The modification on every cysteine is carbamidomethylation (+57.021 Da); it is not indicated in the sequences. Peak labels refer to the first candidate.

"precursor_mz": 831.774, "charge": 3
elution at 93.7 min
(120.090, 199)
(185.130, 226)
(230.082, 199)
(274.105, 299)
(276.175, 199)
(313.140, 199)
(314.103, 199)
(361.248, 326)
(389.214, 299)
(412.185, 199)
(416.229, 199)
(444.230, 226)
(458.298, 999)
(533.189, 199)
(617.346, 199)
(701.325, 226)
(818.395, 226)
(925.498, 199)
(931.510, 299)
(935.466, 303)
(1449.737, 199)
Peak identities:
- y3, 361.248
- int. LFQ, 389.214
- b5-H2O, 412.185
- y4, 458.298
- b8, 818.395
- y8, 935.466
- y13, 1449.737
Candidate peptides:
* VGSADLFQLLLTNSVDNTFPLTK: 60%
* something else: 40%
Measured neutral mass: 2492.300 Da

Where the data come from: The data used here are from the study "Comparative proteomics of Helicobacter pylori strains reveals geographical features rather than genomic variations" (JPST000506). enzyme=trypsin.